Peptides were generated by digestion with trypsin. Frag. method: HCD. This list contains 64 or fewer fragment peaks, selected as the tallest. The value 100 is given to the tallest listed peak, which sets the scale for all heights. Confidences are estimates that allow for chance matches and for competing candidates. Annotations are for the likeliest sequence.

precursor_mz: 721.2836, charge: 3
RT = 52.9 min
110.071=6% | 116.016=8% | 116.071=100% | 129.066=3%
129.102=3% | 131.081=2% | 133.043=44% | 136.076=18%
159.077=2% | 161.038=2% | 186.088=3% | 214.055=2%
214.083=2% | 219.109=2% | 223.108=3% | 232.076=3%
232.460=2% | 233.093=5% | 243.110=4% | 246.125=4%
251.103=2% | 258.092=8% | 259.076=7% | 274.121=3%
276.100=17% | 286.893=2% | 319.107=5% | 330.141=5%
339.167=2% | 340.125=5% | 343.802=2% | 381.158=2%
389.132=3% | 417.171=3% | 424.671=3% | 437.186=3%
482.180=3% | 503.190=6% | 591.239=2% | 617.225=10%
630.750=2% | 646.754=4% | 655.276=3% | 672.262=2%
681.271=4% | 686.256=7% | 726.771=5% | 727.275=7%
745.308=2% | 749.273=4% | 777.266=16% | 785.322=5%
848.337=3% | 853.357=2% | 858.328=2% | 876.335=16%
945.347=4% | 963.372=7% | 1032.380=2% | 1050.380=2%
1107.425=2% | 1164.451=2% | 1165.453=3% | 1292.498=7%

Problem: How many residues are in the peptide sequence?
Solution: Peptide length = 19 residues.

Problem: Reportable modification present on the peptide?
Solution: Yes, the peptide has carbamidomethylation on C6, carbamidomethylation on C13 and carbamidomethylation on C18.

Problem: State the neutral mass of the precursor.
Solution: From (m/z − 1.00728) × 3 we get 2160.829 Da.

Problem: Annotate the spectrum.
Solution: y1 116.07; y2 276.10; b3 340.13; b4 503.19; b5 617.23; b6 777.27; b6^2+ 389.13; b7 876.34; b8 963.37; b8^2+ 482.18; b9 1050.38; b10 1107.43; b11 1164.45; b12 1292.50; b12^2+ 646.75; b13^2+ 726.77; y2-18 258.09; b7-18 858.33; b8-18 945.35; b9-18 1032.38; a6 749.27; a7 848.34; internal SA-28 131.08; internal SA 159.08; internal GQ 186.09; internal YS-28 223.11; internal AC(cam) 232.08; internal YS-18 233.09; internal GGQ 243.11; internal C(cam)L-28 246.13; internal YS 251.10; internal C(cam)L 274.12; internal SAC(cam) 319.11; internal SGGQ 330.14; internal C(cam)LY 437.19; immonium H 110.07; immonium C(cam) 133.04; immonium Y 136.08; b13^2+ M+1 727.28; b11 M+1 1165.45

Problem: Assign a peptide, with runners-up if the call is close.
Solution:
1. SDHYNC(cam)VSSGGQC(cam)LYSAC(cam)P, 99%

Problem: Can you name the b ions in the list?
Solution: b3, b4, b5, b6, b7, b8, b9, b10, b11, b12 and b13.

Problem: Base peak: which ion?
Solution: The annotation at m/z 116.071 is y1, which stands for the last residue (P), charge 1+.

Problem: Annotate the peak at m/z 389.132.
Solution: The ion b6^2+ gives the peak at m/z 389.132; it corresponds to the first 6 residues (SDHYNC), charge 2+.

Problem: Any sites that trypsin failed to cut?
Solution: There are none.